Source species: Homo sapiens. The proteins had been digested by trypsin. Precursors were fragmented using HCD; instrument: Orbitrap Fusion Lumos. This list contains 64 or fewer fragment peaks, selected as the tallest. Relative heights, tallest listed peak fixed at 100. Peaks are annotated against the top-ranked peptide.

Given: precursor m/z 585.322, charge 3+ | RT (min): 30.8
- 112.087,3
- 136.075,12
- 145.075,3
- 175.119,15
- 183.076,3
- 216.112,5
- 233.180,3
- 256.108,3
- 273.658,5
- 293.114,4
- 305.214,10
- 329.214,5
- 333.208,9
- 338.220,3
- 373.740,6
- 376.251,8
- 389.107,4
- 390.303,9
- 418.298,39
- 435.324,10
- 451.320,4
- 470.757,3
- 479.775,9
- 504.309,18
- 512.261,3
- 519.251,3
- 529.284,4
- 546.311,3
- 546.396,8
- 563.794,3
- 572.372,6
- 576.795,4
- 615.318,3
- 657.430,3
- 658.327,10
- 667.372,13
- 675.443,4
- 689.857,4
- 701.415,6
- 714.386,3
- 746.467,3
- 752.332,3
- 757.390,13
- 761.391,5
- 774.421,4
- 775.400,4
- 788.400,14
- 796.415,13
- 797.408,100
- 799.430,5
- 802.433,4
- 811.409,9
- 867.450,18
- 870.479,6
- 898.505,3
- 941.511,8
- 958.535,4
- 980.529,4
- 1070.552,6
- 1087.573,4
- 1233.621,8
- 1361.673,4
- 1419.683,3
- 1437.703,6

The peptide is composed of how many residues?
The peptide is 12 residues long.

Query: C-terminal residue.
That is arginine (R).

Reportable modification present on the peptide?
Yes. Modification(s): a TMTpro tag on the N-terminus.

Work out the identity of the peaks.
175.119 y1 | 546.311 y4 | 273.658 y4²⁺ | 774.421 y6 | 958.535 y8 | 479.775 y8²⁺ | 1087.573 y9 | 689.857 y11²⁺ | 376.251 b1 | 504.309 b2 | 667.372 b3 | 796.415 b4 | 867.450 b5 | 980.529 b6 | 529.284 y4-NH3 | 658.327 y5-NH3 | 757.390 y6-NH3 | 870.479 y7-NH3 | 941.511 y8-NH3 | 1070.552 y9-NH3 | 1233.621 y10-NH3 | 1361.673 y11-NH3 | 112.087 R-NH3 immonium | 136.075 Y immonium | 305.214 whole tag

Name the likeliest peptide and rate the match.
* [+304.2071]-AQYEALVETNRR [confident]

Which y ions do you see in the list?
y1, y4, y6, y8, y9 and y11.

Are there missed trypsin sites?
1, C-terminal to R11.